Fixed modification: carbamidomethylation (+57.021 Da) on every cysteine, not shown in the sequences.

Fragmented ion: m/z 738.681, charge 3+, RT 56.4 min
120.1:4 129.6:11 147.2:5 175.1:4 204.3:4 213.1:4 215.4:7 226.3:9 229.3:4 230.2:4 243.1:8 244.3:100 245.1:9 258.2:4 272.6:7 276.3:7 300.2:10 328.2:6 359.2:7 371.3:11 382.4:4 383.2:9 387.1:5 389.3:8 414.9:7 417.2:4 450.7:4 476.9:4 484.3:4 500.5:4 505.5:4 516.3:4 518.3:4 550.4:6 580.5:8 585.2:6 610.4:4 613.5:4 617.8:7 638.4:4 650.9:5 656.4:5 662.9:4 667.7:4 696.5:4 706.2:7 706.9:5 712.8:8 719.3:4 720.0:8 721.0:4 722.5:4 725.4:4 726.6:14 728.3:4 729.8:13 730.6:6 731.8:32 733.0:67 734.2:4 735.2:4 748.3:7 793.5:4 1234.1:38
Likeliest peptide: QESMPFAVVGSDKEYQ[+0.9840]VNGK
Estimated confidence: 20%
Could also be: QESMPFAVVGSDKEYQVN[+0.9840]GK, probability 5%
Too few site-determining ions to place the modification firmly.
Measured neutral mass: 2213.021 Da
Fragment ions under the best match:
ion	m/z
imm(F)	120.1
b2++	129.6
y1	147.2
y2	204.3
a2	230.2
b2	258.2
y3-H2O	300.2
b3-NH3	328.2
y4	417.2
y16+++	580.5
y11++	613.5
y12++	662.9
b6	720.0
b6 M+1	721.0
parent-H2O+++	733.0

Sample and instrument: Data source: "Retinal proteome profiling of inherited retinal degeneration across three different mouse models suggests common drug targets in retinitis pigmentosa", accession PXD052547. The origin of the sample is Mus musculus. Protein cleavage by trypsin. Mass spectrometer: Orbitrap Fusion Lumos. Fragmentation method: HCD. Fragments were measured at unit resolution, so match them within 0.5 m/z.